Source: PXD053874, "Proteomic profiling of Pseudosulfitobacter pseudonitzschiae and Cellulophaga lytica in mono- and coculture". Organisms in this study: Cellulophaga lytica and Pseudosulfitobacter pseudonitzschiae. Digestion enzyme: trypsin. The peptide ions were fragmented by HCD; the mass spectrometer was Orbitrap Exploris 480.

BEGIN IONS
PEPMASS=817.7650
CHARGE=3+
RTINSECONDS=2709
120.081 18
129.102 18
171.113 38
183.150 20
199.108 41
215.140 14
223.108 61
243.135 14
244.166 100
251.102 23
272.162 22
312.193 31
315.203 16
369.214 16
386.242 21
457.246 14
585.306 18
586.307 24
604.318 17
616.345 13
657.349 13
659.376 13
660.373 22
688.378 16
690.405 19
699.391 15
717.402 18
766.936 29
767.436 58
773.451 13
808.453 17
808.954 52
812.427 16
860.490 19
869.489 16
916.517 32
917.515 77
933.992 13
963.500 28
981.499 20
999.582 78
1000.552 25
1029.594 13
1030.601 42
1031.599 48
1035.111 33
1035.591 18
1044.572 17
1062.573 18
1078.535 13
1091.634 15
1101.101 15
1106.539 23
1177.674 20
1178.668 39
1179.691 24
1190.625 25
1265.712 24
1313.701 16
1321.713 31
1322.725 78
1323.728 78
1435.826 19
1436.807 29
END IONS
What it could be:
1) SYNSPLSLIYSIEDHIHVHVK: 0.60
2) another sequence or form: 0.40
Neutral mass: 2450.273 Da
Peaks accounted for: {"y1-H2O+": 129.102, "a2+": 223.108, "b2+": 251.102, "y11++": 657.349, "y17++": 1000.552, "y19++": 1101.101, "y11+": 1313.701}
Probably co-isolated: TPIGSFLGSLSSVAAPK (2+), giving b2+ 199.108, y2+ 244.166, b3+ 312.193, y3+ 315.203, b4+ 369.214, y4+ 386.242, y7+ 659.376, y11+ 1029.594